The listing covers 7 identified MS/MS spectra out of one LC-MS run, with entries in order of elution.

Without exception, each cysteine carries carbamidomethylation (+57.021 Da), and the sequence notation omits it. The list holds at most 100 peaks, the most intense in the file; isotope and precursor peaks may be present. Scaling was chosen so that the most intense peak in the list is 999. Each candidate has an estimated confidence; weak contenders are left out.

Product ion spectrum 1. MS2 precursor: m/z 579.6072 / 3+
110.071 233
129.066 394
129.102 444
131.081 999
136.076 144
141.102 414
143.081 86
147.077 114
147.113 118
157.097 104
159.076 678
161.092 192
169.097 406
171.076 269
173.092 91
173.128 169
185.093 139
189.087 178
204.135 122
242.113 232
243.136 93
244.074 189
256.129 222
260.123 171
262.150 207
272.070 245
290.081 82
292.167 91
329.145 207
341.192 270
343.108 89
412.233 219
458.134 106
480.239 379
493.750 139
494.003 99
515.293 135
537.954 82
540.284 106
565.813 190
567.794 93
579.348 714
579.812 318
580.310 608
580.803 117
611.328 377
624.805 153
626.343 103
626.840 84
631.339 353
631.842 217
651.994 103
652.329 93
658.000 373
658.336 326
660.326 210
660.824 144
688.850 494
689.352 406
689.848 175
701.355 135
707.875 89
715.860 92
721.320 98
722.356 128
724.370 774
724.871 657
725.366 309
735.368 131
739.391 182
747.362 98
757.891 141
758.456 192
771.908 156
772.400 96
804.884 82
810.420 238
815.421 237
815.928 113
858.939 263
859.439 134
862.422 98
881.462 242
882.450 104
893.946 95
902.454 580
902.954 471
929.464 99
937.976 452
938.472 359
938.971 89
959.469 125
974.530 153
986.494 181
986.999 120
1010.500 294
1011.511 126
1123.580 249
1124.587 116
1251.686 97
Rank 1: ECADMTRAQEELRK [high]
Calculated monoisotopic mass: 1735.7982 Da
Explained intensity: 20%
Neutral mass: 1735.800 Da
Order not fixed by the main ion series: E1-C2, R7-R13
Annotated peaks: y(12)++ = 724.370, y(12)++ isotope = 724.871, y(11)++ = 688.850, y(1)-H2O = 129.102, y(11)++ isotope = 689.352, y(10)++ = 631.339, b(2)-H2O = 272.070, y(10)++ isotope = 631.842, y(9)++ = 565.813, y(11)++ 2nd isotope = 689.848, y(8)++ = 515.293, y(1) = 147.113, b(4)-H2O = 458.134, y(12)-NH3++ = 715.860, b(3)-H2O = 343.108, b(2) = 290.081
Probably mixed in: SATSPASSSGAYKLEAAQAQAHGK, 4+, precursor 580.29. Ions: b(2) = 159.076, y(2) = 204.135, b(3) = 260.123, y(3) = 341.192, y(4) = 412.233, y(5) = 540.284, y(6) = 611.328, y(8) = 810.420, y(9) = 881.462, y(10) = 1010.500, y(11) = 1123.580, y(12) = 1251.686

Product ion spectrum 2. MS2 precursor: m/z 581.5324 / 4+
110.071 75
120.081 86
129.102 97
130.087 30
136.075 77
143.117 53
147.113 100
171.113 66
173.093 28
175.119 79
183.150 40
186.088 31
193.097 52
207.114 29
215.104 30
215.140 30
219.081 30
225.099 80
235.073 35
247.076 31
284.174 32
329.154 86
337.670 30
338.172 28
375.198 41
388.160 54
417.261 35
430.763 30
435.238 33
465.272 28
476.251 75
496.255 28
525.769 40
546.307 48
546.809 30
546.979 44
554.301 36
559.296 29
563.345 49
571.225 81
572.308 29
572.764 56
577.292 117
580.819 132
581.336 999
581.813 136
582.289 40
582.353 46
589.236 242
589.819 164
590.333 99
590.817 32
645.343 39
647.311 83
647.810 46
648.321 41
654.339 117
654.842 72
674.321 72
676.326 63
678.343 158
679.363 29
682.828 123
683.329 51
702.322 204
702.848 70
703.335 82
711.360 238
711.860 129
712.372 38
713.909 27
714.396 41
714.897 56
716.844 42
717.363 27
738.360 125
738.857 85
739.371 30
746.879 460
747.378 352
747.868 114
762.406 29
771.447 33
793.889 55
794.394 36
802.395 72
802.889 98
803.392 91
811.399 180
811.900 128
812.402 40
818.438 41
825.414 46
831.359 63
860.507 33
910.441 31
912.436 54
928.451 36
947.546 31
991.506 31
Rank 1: SHYSNIEANESEEVRQFRK [high]
Calculated monoisotopic mass: 2322.0989 Da
Explained intensity: 47%
Neutral mass: 2322.100 Da
Order not fixed by the main ion series: S1-H2, S4-N5, V14-R18
Annotated peaks: y(12)++ = 746.879, y(12)++ isotope = 747.378, b(5) = 589.236, y(11)++ = 711.360, b(6) = 702.322, y(13)++ = 811.399, y(9)++ = 589.819, y(11)++ isotope = 711.860, y(13)++ isotope = 811.900, y(12)-NH3++ = 738.360, y(10)++ = 654.339, y(1) = 147.113, y(13)-NH3++ = 802.889, y(1)-H2O = 129.102, y(13)-NH3++ isotope = 803.392, Imm-F = 120.081, y(12)-NH3++ isotope = 738.857, b(5)-H2O = 571.225, b(2) = 225.099, Imm-Y = 136.075, Imm-H = 110.071, a(6) = 674.321, y(10)++ isotope = 654.842, y(13)-H2O++ = 802.395, y(11)-NH3++ = 702.848, b(7) = 831.359, b(3) = 388.160, y(8)++ = 546.307, y(13)++ 2nd isotope = 812.402, y(6)++ = 417.261, internal-AN = 186.088, y(1)-NH3 = 130.087, y(8)++ isotope = 546.809

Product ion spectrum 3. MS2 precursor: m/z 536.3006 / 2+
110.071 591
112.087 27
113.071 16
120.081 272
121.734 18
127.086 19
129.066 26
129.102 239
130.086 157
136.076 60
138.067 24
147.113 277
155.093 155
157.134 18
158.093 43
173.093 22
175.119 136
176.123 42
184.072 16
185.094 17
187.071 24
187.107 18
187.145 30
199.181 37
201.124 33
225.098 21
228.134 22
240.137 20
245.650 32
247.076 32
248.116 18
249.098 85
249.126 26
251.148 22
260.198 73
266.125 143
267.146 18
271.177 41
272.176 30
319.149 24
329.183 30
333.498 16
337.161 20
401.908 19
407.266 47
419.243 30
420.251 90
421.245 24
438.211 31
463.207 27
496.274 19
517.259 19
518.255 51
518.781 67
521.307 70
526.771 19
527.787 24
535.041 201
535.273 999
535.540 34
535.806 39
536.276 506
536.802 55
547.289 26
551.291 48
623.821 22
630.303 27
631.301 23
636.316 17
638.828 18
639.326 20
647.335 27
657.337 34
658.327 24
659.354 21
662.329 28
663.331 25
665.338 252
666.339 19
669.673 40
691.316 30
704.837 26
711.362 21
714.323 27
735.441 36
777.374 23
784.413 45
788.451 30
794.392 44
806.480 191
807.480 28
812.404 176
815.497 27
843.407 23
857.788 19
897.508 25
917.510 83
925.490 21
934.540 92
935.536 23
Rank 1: HQATINFLK [high]
Calculated monoisotopic mass: 1070.5873 Da
Explained intensity: 46%
Neutral mass: 1070.587 Da
Order not fixed by the main ion series: none
Annotated peaks: Imm-H = 110.071, y(1) = 147.113, Imm-F = 120.081, b(6) = 665.338, y(1)-H2O = 129.102, y(7) = 806.480, b(7) = 812.404, y(1)-NH3 = 130.086, b(2) = 266.125, y(8) = 934.540, b(2)-NH3 = 249.098, y(8)-NH3 = 917.510, y(2) = 260.198, y(4) = 521.307, b(5) = 551.291, y(3) = 407.266, a(7) = 784.413, b(7)-H2O = 794.392, y(6) = 735.441, b(4) = 438.211, internal-TIN = 329.183, y(7) isotope = 807.480, precursor-NH3++ = 527.787, b(3)-H2O = 319.149, y(8) isotope = 935.536, internal-AT = 173.093, internal-IN = 228.134, b(8) = 925.490, b(3) = 337.161, b(6) isotope = 666.339, b(2)-H2O = 248.116, b(5)-H2O++ = 267.146

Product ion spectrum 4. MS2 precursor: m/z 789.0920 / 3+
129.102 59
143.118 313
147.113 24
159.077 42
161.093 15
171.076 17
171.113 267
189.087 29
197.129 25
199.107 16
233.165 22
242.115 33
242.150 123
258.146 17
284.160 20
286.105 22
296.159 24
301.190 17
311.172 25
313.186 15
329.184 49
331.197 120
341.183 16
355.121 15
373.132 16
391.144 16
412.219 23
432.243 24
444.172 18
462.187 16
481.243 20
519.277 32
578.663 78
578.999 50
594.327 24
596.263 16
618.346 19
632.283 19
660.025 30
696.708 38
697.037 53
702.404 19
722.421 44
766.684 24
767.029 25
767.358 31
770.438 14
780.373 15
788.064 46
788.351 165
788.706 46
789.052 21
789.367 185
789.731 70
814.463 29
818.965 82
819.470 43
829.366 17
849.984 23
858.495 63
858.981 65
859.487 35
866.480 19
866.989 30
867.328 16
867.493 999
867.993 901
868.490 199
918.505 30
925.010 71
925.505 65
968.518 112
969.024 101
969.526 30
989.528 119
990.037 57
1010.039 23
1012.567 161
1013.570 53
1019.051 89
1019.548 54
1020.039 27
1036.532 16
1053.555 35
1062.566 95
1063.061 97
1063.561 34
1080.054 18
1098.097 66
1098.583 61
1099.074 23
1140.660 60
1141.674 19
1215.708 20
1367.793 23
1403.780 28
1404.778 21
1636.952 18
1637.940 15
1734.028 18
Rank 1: GIASTSDPPTANIKPTPVVSTPSK [high]
Calculated monoisotopic mass: 2364.2537 Da
Explained intensity: 74%
Neutral mass: 2364.254 Da
Order not fixed by the main ion series: G1-I2, T10-A11, N12-I13, P15-T16, P17-V18, P22-S23
Annotated peaks: y(17)++ = 867.493, y(17)++ isotope = 867.993, a(2) = 143.118, b(2) = 171.113, y(17)++ 2nd isotope = 868.490, y(10) = 1012.567, b(3) = 242.150, y(3) = 331.197, y(19)++ = 968.518, y(19)++ isotope = 969.024, y(21)++ isotope = 1063.061, y(21)++ = 1062.566, y(20)++ = 1019.051, y(16)++ = 818.965, y(18)++ = 925.010, y(22)++ = 1098.097, y(18)++ isotope = 925.505, y(17)-NH3++ = 858.981, y(17)-H2O++ = 858.495, y(11) = 1140.660, y(1)-H2O = 129.102, y(20)++ isotope = 1019.548, y(10) isotope = 1013.570, b(4) = 329.184, y(16)++ isotope = 819.470, internal-AS = 159.077, y(21)-H2O++ = 1053.555, y(17)-NH3++ isotope = 859.487, y(21)++ 2nd isotope = 1063.561, y(5) = 519.277, y(19)++ 2nd isotope = 969.526, internal-ST = 189.087, y(8) = 814.463, b(4)-H2O = 311.172, internal-PV = 197.129, y(4) = 432.243, internal-PPTANI = 594.327, y(1) = 147.113, internal-PPT = 296.159, b(5)-H2O = 412.219, y(20)-H2O++ = 1010.039, y(13) = 1367.793, internal-PPTAN = 481.243, b(7) = 632.283, y(6) = 618.346, y(16) = 1636.952, internal-ST-H2O = 171.076, internal-PT = 199.107, internal-STSD = 391.144, internal-ST-CO = 161.093, y(3)-H2O = 313.186, y(15)++ = 770.438

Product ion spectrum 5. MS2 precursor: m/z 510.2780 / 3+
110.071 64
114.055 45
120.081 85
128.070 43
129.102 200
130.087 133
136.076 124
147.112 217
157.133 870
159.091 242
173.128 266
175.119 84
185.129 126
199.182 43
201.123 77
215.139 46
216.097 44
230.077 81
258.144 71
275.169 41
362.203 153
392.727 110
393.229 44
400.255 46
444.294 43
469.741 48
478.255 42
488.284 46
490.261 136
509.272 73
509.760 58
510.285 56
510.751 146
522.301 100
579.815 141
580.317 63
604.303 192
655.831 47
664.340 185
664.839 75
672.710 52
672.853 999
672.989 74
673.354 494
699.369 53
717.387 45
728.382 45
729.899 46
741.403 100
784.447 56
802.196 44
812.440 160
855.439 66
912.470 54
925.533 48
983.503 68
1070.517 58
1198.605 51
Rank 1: ALWDRGLLNGASQK [high]
Calculated monoisotopic mass: 1527.8158 Da
Explained intensity: 66%
Neutral mass: 1527.812 Da
Order not fixed by the main ion series: A1-L2, R5-L7, G10-A11
Annotated peaks: y(12)++ = 672.853, a(2) = 157.133, y(12)++ isotope = 673.354, Imm-W = 159.091, y(1) = 147.112, y(1)-H2O = 129.102, y(6) = 604.303, y(12)-NH3++ = 664.340, b(7) = 812.440, y(3) = 362.203, y(11)++ = 579.815, y(5) = 490.261, y(1)-NH3 = 130.087, b(2) = 185.129, y(10)++ = 522.301, y(12)-NH3++ isotope = 664.839, y(2)-NH3 = 258.144, y(11)++ isotope = 580.317, a(7) = 784.447, b(8) = 925.533, y(7) = 717.387, internal-SQ = 216.097, y(2) = 275.169

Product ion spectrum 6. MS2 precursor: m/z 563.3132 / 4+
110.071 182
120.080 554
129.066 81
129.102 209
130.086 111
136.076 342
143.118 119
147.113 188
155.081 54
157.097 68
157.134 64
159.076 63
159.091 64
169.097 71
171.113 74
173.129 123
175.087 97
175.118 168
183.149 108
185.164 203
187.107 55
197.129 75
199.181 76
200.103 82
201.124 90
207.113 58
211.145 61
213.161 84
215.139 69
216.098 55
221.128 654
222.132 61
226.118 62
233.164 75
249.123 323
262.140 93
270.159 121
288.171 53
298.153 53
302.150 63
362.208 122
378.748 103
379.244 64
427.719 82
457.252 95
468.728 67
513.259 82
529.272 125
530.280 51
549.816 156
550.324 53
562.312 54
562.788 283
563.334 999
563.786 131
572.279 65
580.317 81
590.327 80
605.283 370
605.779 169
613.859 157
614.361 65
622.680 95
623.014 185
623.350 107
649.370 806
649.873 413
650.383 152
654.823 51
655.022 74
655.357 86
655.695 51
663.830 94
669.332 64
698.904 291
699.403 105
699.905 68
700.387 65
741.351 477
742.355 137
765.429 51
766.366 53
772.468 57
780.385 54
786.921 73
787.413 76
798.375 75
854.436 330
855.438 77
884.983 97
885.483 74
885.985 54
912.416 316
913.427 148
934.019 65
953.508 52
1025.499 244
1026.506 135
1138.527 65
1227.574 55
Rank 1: GLRSDPDLVAQNIDVVLNRR [fairly high]
Calculated monoisotopic mass: 2249.2240 Da
Explained intensity: 27%
Neutral mass: 2249.224 Da
Order not fixed by the main ion series: G1-L2, R3-D5, P6-D7, N12-D14, V15-R19
Annotated peaks: y(11)++ = 649.370, b(7) = 741.351, y(11)++ isotope = 649.873, b(8) = 854.436, y(12)++ = 698.904, y(1) = 175.118, y(10)++ = 613.859, y(9)++ = 549.816, b(7) isotope = 742.355, b(5) = 529.272, a(2) = 143.118, y(12)++ isotope = 699.403, y(6)++ = 378.748, b(8)++ = 427.719, b(8) isotope = 855.438, b(2) = 171.113, y(12)++ 2nd isotope = 699.905, y(10)++ isotope = 614.361, b(9) = 953.508, b(5) isotope = 530.280

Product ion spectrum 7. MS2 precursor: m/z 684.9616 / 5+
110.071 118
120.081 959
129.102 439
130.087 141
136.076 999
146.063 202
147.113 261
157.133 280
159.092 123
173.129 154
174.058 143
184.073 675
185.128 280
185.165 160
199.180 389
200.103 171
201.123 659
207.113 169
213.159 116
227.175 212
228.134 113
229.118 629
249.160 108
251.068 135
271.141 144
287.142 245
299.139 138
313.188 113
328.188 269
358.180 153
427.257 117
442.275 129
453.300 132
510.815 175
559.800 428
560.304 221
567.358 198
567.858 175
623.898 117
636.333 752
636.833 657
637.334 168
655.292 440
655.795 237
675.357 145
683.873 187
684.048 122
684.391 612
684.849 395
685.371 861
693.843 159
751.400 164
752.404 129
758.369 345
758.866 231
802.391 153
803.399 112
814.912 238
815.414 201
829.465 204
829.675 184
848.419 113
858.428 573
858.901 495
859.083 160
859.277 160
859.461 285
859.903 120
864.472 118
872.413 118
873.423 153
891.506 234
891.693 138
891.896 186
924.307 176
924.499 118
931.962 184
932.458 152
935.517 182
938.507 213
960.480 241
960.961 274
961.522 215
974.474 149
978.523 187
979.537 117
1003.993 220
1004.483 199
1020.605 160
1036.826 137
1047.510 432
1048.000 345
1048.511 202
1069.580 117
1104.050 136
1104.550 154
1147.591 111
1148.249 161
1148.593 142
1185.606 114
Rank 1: DLVVLLFETALLSSGFSLEDPQTHSNRIYR [high]
Calculated monoisotopic mass: 3419.7725 Da
Explained intensity: 35%
Neutral mass: 3419.772 Da
Order not fixed by the main ion series: D1-L2, L5-L11, P21-R30
Annotated peaks: Imm-Y = 136.076, Imm-F = 120.081, y(10)++ = 636.333, a(2) = 201.123, y(10)++ isotope = 636.833, b(2) = 229.118, y(14)++ = 858.428, y(18)++ = 1047.510, y(12)++ = 758.369, b(3) = 328.188, y(16)++ = 960.480, y(13)++ = 814.912, y(12)++ isotope = 758.866, y(17)++ = 1003.993, y(13)++ isotope = 815.414, y(15)++ = 931.962, y(10)++ 2nd isotope = 637.334, y(11)++ = 693.843, y(19)++ isotope = 1104.550, y(15)++ isotope = 932.458, y(19)++ = 1104.050, Imm-H = 110.071, b(4) = 427.257

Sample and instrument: The study covers Homo sapiens and Mus musculus. Experimental condition: strain: C57BL/6; material: cerebellum; genotype: wild type; extract: whole tissue lysate (8 M urea); method: Orbitrap Exploris 480. The protease used was trypsin. MS2 fragmentation method: HCD.